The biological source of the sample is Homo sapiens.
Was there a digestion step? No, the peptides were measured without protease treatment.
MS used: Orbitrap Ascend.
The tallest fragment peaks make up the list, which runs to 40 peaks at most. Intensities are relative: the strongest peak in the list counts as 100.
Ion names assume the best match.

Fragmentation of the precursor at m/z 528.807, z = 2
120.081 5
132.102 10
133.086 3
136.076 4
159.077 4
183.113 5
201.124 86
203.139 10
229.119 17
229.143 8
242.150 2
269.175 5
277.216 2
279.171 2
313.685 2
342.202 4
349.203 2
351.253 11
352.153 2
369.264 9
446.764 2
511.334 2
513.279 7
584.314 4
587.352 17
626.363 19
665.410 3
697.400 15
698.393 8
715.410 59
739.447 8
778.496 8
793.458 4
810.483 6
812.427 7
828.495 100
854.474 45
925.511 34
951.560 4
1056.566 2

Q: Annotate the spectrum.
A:
y1 +L: 132.102
y2 +A: 203.139
y5 +RLD: 587.352
y6 +Q: 715.410
y7 +L: 828.495
b2 +DL: 229.119
b3 +L: 342.202
b5 +QR: 626.363
b5^2: 313.685
b6 +L: 739.447
b7 +D: 854.474
b8 +A: 925.511
y6-H2O: 697.400
y6-H2O^2: 349.203
y7-H2O: 810.483
a2: 201.124
int(LQ): 242.150
int(LLQR): 511.334
int(QRLD): 513.279

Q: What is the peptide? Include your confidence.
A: DLLQRLDAL
Posterior probability: 99%

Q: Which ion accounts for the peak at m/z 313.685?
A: m/z 313.685 represents b5^2, namely the first 5 residues (DLLQR), charge 2+.

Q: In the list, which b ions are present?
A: b2, b3, b5, b6, b7 and b8.

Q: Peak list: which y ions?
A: y1, y2, y5, y6 and y7.

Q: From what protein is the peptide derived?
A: ADP-sugar pyrophosphatase (NUDT5, Q9UKK9), residues 177 to 185.